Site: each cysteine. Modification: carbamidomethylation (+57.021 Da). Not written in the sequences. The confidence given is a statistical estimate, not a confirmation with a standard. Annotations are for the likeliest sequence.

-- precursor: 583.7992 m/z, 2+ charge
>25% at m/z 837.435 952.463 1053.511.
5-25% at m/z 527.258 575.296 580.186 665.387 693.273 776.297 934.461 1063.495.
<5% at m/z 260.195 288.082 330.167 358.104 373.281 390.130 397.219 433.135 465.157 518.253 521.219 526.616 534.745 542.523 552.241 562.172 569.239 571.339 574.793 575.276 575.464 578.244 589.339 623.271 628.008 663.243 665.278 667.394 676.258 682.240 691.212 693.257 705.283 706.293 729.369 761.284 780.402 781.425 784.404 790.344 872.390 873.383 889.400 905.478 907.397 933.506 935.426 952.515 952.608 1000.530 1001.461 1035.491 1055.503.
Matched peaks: 260.195 is y2+; 288.082 is DGD internal; 330.167 is b3+; 373.281 is y3+; 518.253 is y9-H2O++; 527.258 is y9++; 574.793 is p-H2O++; 665.278 is b6+; 665.387 is y5+; 837.435 is y7+; 889.400 is b8-H2O+; 907.397 is b8+; 952.463 is y8+; 1035.491 is y9-H2O+; 1053.511 is y9+
Rank 1: LTDGDYELLK
Chance of being right: 0.99
PTMs: none
Chemical formula: C52H83N11O19
Error: -2.4 ppm
Intensity explained: 64%
Backbone bonds with an ion: 7 of 9
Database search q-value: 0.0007

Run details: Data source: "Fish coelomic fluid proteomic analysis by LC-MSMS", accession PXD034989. Conditions of this sample: organism: Oncorhynchus mykiss. Proteolysis was carried out with trypsin. Measured on timsTOF Pro.